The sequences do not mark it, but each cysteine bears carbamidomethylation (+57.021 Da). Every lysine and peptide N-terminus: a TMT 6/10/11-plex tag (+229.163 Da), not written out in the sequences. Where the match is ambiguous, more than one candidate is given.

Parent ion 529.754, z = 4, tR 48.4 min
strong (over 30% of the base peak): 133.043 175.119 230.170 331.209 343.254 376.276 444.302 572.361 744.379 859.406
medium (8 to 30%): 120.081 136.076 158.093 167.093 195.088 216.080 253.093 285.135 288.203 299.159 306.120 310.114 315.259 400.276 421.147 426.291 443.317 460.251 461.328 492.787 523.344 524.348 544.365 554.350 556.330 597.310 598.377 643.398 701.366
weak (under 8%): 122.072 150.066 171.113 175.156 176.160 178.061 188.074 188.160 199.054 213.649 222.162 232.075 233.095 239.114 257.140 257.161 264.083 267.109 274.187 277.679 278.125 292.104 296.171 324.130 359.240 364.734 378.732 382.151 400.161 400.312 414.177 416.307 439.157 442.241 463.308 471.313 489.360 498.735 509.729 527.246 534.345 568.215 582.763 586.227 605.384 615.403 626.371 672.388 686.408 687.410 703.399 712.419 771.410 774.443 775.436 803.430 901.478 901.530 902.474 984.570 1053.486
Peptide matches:
1) ITQACMEGHDFHEGVR - 99%
Chemical formula: C86[13C]4H139N26[15N]O28S2; Calculated mass: 2114.9829 Da; Explained intensity: 65%; Protein's organism: Mus musculus; Neutral mass: 2114.987 Da
What each peak is: y1 +R 175.119 | y2 +V 274.187 | y3 +G 331.209 | y4 +E 460.251 | y5 +H 597.310 | y5 2+ 299.159 | y6 +F 744.379 | y7 +D 859.406 | y8 2+ +H 498.735 | y9 +G 1053.486 | y9 2+ 527.246 | b1 +I 343.254 | b2 +T 444.302 | b3 +Q 572.361 | b4 +A 643.398 | b5 +C 803.430 | y1-NH3 158.093 | y2-NH3 257.161 | y4-H2O 442.241 | y10-H2O 2+ 582.763 | b2-H2O 426.291 | b3-H2O 554.350 | b4-NH3 626.371 | a1 315.259 | a2 416.307 | a3 544.365 | a4 615.403 | a5 775.436 | internal-GH-CO 167.093 | internal-GH 195.088 | internal-AC 232.075 | internal-HE-CO 239.114 | internal-HD 253.093 | internal-FH-CO 257.140 | internal-HE 267.109 | internal-FH 285.135 | internal-EGH-H2O 306.120 | internal-GHD 310.114 | internal-EGH 324.130 | internal-HDF 400.161 | internal-FHE 414.177 | internal-EGHD 439.157 | immonium F 120.081 | immonium C(cam) 133.043 | intact tag 230.170

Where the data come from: Sample from Mus musculus. Sample details: material: liver. Proteins were cut into peptides with trypsin. MS instrument: Q Exactive HF.